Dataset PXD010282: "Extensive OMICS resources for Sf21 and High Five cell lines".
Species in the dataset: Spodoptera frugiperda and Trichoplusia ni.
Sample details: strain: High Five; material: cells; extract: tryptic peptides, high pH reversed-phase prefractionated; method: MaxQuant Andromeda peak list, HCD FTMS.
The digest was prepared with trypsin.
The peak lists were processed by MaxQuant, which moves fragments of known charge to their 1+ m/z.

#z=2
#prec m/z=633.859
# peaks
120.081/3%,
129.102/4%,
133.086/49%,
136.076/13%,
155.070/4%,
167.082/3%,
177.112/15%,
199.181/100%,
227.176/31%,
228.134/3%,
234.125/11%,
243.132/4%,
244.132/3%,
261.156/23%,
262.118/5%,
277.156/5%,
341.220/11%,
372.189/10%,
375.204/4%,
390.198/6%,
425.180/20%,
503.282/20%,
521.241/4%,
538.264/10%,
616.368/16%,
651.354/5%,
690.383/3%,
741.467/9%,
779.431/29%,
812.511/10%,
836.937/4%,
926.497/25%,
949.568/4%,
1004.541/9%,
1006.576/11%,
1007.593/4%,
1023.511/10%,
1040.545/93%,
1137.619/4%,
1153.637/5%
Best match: LINFYLLENK, probability 0.99
Monoisotopic mass: 1265.7020 Da | Matched intensity: 80% | Cleavages seen: 8 of 9 | Protein match: Leucine-rich PPR motif-containing protein, mitochondrial (LOC113497831, A0A7E5VYJ3) | Position in protein: 1255-1264 | Organism: Trichoplusia ni | Order not shown by the fragments: N9-K10
Peak annotations: [(120.081, "imm F"), (129.102, "y1-H2O"), (136.076, "imm Y"), (199.181, "a2"), (227.176, "b2"), (228.134, "internal-IN"), (234.125, "internal-NF-CO"), (243.132, "internal-LE"), (244.132, "y2-NH3"), (261.156, "y2"), (262.118, "internal-NF"), (277.156, "internal-YL"), (341.220, "b3"), (372.189, "y3-H2O"), (375.204, "internal-INF"), (390.198, "y3"), (425.180, "internal-NFY"), (503.282, "y4"), (538.264, "internal-INFY"), (616.368, "y5"), (651.354, "b5"), (779.431, "y6"), (926.497, "y7"), (1006.576, "b8"), (1023.511, "y8-NH3"), (1040.545, "y8"), (1153.637, "y9")]